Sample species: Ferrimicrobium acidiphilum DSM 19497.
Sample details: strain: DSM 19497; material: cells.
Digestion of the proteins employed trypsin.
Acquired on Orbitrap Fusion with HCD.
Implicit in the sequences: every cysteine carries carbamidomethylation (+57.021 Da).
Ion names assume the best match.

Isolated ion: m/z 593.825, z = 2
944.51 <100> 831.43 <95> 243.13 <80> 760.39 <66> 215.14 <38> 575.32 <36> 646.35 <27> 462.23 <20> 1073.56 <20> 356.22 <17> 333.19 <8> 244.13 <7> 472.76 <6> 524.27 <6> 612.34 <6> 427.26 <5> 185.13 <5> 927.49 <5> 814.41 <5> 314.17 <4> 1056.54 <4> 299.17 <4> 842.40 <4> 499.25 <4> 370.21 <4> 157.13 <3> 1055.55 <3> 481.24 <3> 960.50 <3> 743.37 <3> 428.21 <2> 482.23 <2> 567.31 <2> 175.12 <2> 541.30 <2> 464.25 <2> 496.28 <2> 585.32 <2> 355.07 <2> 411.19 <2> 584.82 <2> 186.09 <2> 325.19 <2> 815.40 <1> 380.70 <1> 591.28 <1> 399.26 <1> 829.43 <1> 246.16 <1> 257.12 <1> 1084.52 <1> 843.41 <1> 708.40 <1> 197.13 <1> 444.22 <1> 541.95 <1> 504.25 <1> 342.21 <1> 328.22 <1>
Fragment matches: 175.12 is y1 +R; 246.16 is y2 +A; 333.19 is y3 +S; 462.23 is y4 +E; 575.32 is y5 +I; 646.35 is y6 +A; 760.39 is y7 +N; 380.70 is y7++; 831.43 is y8 +A; 944.51 is y9 +I; 472.76 is y9++; 1073.56 is y10 +E; 243.13 is b2 +IE; 356.22 is b3 +I; 427.26 is b4 +A; 541.30 is b5 +N; 612.34 is b6 +A; 444.22 is y4-H2O; 743.37 is y7-NH3; 814.41 is y8-NH3; 927.49 is y9-NH3; 464.25 is y9-NH3++; 1055.55 is y10-H2O; 1056.54 is y10-NH3; 524.27 is b5-NH3; 708.40 is b7-NH3; 215.14 is a2; 328.22 is a3; 399.26 is a4; 584.82 is prec-H2O++; 585.32 is prec-NH3++; 157.13 is int. IA-CO; 185.13 is int. IA; 186.09 is int. AN; 257.12 is int. ANA; 299.17 is int. IAN; 314.17 is int. EIA; 370.21 is int. IANA; 428.21 is int. EIAN; 244.13 is b2 isotope
Assignment: IEIANAIESAR, 99%
Calculated mass: 1185.6354 Da | Share of listed intensity explained: 94% | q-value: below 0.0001 | Species: Ferrimicrobium acidiphilum